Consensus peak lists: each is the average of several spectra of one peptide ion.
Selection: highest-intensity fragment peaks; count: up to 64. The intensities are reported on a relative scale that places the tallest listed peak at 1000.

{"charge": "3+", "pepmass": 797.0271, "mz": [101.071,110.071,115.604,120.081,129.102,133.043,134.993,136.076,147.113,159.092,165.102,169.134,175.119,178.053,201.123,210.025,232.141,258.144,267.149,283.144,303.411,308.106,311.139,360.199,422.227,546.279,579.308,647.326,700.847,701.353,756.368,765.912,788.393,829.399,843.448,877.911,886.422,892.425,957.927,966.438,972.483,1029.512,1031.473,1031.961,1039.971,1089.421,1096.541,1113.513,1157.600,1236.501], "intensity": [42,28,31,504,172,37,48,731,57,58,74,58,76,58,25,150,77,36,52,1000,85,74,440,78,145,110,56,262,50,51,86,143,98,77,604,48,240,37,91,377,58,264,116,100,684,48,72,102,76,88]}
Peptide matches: {"YFFC(cam)NEQNEKGEPVTWQGR": "99%"}
Share of listed intensity explained: 81%
Bonds covered: 15 of 18
Order not fixed by the main ion series: E6-Q7, N8-E9, P13-V14
Peaks accounted for:
imm(Q): 101.071
imm(F): 120.081
imm(C(cam)): 133.043
imm(Y): 136.076
imm(W): 159.092
y1: 175.119
internal-VT: 201.123
y2: 232.141
internal-EK: 258.144
a2: 283.144
internal-FC(cam): 308.106
b2: 311.139
y3: 360.199
y7^2: 422.227
y4: 546.279
y10^2: 579.308
y5: 647.326
y12^2: 700.847
y12^2 M+1: 701.353
y13-NH3^2: 756.368
y14^2: 829.399
y7: 843.448
y15-NH3^2: 877.911
y15^2: 886.422
y16-NH3^2: 957.927
y16^2: 966.438
y8: 972.483
y9: 1029.512
y17^2: 1039.971
y18^2: 1113.513
y10: 1157.600

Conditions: In terms of species, the sample is from Escherichia coli. Precursors were fragmented using HCD.